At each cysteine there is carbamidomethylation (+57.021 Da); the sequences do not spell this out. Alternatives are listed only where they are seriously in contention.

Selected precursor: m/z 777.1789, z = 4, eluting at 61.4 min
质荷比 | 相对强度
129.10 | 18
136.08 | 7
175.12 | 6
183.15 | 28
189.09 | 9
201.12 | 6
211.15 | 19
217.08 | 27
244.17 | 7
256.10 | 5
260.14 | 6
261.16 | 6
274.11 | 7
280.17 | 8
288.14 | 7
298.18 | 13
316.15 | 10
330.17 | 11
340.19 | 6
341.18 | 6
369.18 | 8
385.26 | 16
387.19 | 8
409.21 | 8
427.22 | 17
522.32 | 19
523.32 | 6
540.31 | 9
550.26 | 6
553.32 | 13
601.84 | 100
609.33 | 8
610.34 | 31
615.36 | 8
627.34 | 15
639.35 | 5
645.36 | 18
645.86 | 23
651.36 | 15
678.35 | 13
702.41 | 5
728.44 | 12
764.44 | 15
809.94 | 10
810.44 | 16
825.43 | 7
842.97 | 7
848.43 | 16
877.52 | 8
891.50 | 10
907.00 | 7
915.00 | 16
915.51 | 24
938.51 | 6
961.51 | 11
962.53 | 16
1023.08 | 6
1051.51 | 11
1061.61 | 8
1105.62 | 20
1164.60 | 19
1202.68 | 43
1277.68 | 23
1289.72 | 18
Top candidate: SEVAYKFPELLPLSELSPPMLIEHPLR 99%
Formula: C145H229N33O40S
Monoisotopic mass: 3104.6620 Da
Precursor mass error: +7.9 ppm
From protein: E3 ubiquitin-protein ligase UBR2 (UBR2, Q8IWV8)
Location: 628-654
Protein's organism: Homo sapiens
Peak annotations:
136.08 → imm Y
175.12 → y(1)
183.15 → LP-CO internal
189.09 → a(2)
201.12 → LS internal
211.15 → LP internal
217.08 → b(2)
280.17 → PLS-H2O internal
298.18 → PLS internal
316.15 → b(3)
330.17 → LSE internal
340.19 → PEL internal
369.18 → b(4)-H2O
385.26 → y(3)
387.19 → b(4)
427.22 → PLSE internal
522.32 → y(4)
540.31 → PLSEL internal
553.32 → y(9)^2+
601.84 → y(10)^2+
610.34 → y(16)^3+
627.34 → PLSELS internal
639.35 → b(11)^2+
645.36 → y(11)^2+
645.86 → y(11)^2+ isotope
651.36 → y(5)
678.35 → b(6)
764.44 → y(6)
809.94 → y(14)^2+
810.44 → y(14)^2+ isotope
825.43 → b(7)
877.52 → y(7)
915.00 → y(16)^2+
915.51 → y(16)^2+ isotope
1051.51 → b(9)
1105.62 → y(9)
1164.60 → b(10)
1202.68 → y(10)
1277.68 → b(11)
1289.72 → y(11)

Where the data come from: The sample was obtained from Homo sapiens. Peptides were produced with trypsin as the protease. Fragmentation = HCD.